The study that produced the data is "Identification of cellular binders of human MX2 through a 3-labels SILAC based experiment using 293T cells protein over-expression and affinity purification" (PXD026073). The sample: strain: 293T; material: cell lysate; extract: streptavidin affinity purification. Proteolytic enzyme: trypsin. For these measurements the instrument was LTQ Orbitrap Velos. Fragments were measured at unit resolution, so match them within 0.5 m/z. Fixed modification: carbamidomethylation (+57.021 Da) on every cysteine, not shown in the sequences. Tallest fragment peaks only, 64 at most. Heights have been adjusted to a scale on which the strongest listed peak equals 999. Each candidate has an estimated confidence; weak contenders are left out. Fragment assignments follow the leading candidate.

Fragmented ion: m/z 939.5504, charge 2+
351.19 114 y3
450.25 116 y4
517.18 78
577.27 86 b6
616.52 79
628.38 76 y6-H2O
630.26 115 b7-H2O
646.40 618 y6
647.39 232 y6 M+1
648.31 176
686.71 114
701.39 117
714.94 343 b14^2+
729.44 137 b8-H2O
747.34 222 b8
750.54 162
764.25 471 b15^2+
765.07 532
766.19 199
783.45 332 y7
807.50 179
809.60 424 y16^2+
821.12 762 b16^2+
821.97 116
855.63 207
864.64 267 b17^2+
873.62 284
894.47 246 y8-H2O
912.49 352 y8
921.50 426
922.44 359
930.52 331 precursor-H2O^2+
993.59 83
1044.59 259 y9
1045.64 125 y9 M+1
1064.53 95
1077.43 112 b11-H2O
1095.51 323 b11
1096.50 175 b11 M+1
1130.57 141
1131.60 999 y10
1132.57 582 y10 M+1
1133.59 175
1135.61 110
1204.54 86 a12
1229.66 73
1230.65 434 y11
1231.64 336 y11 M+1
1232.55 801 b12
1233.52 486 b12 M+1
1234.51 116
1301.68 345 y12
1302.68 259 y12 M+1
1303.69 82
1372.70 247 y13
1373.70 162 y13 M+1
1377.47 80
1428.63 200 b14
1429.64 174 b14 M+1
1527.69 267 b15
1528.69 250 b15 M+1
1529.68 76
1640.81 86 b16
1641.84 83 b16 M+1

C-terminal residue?
The residue is lysine (K).

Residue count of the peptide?
The peptide has 18 residues.

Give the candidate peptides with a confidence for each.
FLSSAAAVSK(+4)EHPVVISK(+4) - very strong, 99%

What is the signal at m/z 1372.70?
The peak at m/z 1372.70 is the ion y13, which here means the last 13 residues (AAVSKEHPVVISK), charge 1+.

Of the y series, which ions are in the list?
y3, y4, y6, y7, y8, y9, y10, y11, y12, y13 and y16.